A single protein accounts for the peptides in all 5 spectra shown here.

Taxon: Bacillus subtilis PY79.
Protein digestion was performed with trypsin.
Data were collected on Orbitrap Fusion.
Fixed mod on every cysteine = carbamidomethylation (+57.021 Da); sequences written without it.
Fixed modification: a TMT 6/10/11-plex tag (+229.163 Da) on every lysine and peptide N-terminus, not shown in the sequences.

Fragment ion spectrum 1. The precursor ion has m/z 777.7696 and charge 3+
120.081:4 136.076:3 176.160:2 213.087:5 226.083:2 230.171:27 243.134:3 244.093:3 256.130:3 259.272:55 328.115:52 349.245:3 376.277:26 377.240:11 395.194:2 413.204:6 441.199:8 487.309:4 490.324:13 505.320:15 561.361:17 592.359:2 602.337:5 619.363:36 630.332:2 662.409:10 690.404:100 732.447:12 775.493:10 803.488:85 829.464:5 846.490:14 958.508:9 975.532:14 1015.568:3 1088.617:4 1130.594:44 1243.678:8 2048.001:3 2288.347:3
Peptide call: FIAEIPDDLLENLNEK
Conf.: very high, 99%
Assignments: {"y1": 376.277, "y2": 505.320, "y3": 619.363, "y4": 732.447, "y5": 846.490, "y6": 975.532, "y7": 1088.617, "b1": 377.240, "b2": 490.324, "b3": 561.361, "b4": 690.404, "b5": 803.488, "b7": 1015.568, "b8": 1130.594, "b9": 1243.678, "y2-H2O": 487.309, "y3-NH3": 602.337, "y5-NH3": 829.464, "y6-NH3": 958.508, "a1": 349.245, "a4": 662.409, "a5": 775.493, "internal PD": 213.087, "internal EN-H2O": 226.083, "internal EI": 243.134, "internal EN": 244.093, "internal PDD": 328.115, "internal IPDD": 441.199, "F immonium": 120.081, "whole tag": 230.171}

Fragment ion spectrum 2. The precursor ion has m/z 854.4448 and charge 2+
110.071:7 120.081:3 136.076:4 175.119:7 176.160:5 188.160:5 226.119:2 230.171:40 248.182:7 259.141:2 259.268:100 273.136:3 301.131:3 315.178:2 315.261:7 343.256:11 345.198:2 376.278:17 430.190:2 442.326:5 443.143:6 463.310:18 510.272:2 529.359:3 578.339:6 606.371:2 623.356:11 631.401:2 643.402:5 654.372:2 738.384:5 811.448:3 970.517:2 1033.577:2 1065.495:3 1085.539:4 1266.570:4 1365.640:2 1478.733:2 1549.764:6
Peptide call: LVSNPDDDISFTR
Conf.: very high, 99%
Assignments: {"y1": 175.119, "y4": 510.272, "y5": 623.356, "y6": 738.384, "y9": 1065.495, "y11": 1266.570, "y12": 1365.640, "b1": 343.256, "b2": 442.326, "b3": 529.359, "b4": 643.402, "b7": 970.517, "b8": 1085.539, "y2-NH3": 259.141, "a1": 315.261, "internal PDDD": 443.143, "F immonium": 120.081, "whole tag": 230.171}

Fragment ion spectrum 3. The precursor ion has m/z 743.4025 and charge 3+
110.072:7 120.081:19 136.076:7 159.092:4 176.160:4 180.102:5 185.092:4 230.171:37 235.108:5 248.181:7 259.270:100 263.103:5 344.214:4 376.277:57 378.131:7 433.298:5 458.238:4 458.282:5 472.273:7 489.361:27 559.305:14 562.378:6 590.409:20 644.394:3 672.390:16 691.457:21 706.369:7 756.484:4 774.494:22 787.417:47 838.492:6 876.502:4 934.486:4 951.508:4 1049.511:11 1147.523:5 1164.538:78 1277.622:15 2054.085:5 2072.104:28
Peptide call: NQSLDFDDLIM(ox)TTIK
Conf.: very high, 99%
Assignments: {"y1": 376.277, "y2": 489.361, "y3": 590.409, "y4": 691.457, "y5": 838.492, "b1": 344.214, "b2": 472.273, "b3": 559.305, "b4": 672.390, "b5": 787.417, "b6": 934.486, "b7": 1049.511, "b8": 1164.538, "b9": 1277.622, "y5-CH4SO": 774.494, "b8-NH3": 1147.523, "a4": 644.394, "internal DF-CO": 235.108, "internal DF": 263.103, "internal DFD": 378.131, "F immonium": 120.081, "whole tag": 230.171}

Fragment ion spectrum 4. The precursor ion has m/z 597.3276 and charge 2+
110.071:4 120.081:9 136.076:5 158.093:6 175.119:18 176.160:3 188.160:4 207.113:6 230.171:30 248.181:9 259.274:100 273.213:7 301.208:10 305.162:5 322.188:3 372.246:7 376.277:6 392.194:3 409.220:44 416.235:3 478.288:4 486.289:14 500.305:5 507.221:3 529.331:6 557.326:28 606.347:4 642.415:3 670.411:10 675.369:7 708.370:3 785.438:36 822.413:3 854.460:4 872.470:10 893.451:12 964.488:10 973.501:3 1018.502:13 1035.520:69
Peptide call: AANALDSFR
Conf.: very high, 99%
Assignments: {"y1": 175.119, "y2": 322.188, "y3": 409.220, "y6": 708.370, "y7": 822.413, "y8": 893.451, "b1": 301.208, "b2": 372.246, "b3": 486.289, "b4": 557.326, "b5": 670.411, "b6": 785.438, "b7": 872.470, "y1-NH3": 158.093, "y2-NH3": 305.162, "y3-NH3": 392.194, "y4-NH3": 507.221, "b7-H2O": 854.460, "a1": 273.213, "a4": 529.331, "a5": 642.415, "F immonium": 120.081, "whole tag": 230.171}

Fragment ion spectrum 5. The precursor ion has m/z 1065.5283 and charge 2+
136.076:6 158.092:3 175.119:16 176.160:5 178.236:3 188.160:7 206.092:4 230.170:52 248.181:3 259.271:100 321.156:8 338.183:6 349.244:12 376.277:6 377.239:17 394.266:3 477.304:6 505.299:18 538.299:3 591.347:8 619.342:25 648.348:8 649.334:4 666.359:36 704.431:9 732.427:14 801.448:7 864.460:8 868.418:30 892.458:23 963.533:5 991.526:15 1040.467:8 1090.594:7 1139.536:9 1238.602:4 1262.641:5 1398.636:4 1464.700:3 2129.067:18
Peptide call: FQNLCVVGDSDQSIYR
Conf.: very high, 99%
Assignments: {"y1": 175.119, "y2": 338.183, "y4": 538.299, "y5": 666.359, "y7": 868.418, "y9": 1040.467, "y10": 1139.536, "y11": 1238.602, "y12": 1398.636, "b1": 377.239, "b2": 505.299, "b3": 619.342, "b4": 732.427, "b5": 892.458, "b6": 991.526, "b7": 1090.594, "b9": 1262.641, "b11": 1464.700, "y1-NH3": 158.092, "y2-NH3": 321.156, "y5-H2O": 648.348, "y5-NH3": 649.334, "a1": 349.244, "a2": 477.304, "a3": 591.347, "a4": 704.431, "a5": 864.460, "a6": 963.533, "Y immonium": 136.076, "whole tag": 230.170}

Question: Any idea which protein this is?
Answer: ATP-dependent DNA helicase PcrA (pcrA, O34580).

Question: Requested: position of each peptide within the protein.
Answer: NQSLDFDDLIMTTIK (187-201), FQNLCVVGDSDQSIYR (243-258), LVSNPDDDISFTR (401-413), AANALDSFR (457-465), FIAEIPDDLLENLNEK (638-653).

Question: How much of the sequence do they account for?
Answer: Coverage: 69 of 739 residues, 9%.